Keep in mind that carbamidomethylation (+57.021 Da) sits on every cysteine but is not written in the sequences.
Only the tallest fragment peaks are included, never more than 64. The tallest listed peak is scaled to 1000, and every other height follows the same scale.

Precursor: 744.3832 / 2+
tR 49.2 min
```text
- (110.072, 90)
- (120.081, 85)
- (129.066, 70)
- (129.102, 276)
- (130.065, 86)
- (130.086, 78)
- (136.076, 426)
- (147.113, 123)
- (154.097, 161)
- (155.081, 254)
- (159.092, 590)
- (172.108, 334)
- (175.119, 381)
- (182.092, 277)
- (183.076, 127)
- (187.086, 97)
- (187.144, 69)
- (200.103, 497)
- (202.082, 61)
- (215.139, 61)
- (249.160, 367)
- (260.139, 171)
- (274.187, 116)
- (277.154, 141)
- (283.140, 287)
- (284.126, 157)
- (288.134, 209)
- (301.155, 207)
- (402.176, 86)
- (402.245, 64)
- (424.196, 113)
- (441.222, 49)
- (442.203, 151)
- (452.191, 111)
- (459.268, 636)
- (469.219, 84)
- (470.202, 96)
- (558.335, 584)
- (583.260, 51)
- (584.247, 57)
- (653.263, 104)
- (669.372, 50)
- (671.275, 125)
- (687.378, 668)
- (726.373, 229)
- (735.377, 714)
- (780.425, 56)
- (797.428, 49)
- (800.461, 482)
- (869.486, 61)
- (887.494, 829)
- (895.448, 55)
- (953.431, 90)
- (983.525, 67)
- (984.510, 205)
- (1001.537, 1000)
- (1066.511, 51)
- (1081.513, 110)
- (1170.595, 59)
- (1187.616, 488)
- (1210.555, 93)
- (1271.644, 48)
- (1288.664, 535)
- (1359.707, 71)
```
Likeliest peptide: QATWNSLEVGQVR
ID confidence: 0.99
Modifications: none | Molecular formula: C64H102N20O21 | Theoretical neutral mass: 1486.7528 Da | Mass error: -0.7 ppm | Matched intensity: 73% | Bonds covered: 12 of 12 | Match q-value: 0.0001 | Measured neutral mass: 1486.752 Da | Order taken from the database: none
Interpreted peaks:
175.12	y1
274.19	y2
402.25	y3
459.27	y4
558.34	y5
687.38	y6
800.46	y7
887.49	y8
1001.54	y9
1187.62	y10
1288.66	y11
1359.71	y12
200.10	b2
669.37	y6-H2O
869.49	y8-H2O
983.53	y9-H2O
984.51	y9-NH3
1170.60	y10-NH3
1271.64	y11-NH3
182.09	b2-H2O
183.08	b2-NH3
283.14	b3-H2O
284.13	b3-NH3
469.22	b4-H2O
470.20	b4-NH3
583.26	b5-H2O
584.25	b5-NH3
671.28	b6-NH3
172.11	a2
735.38	parent-H2O^2+
202.08	NS internal
260.14	TW-CO internal
288.13	TW internal
402.18	TWN internal
159.09	immonium W

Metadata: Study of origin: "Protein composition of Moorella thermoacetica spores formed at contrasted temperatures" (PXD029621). This one is from Moorella thermoacetica ATCC 39073. Recorded for this sample: strain: ATCC 39073; material: spores; treatment: sporulation at 55 °C; medium: meat liver agar; extract: total spore protein extract. Digest: trypsin. Instrument: Exactive Plus (fragmentation by HCD).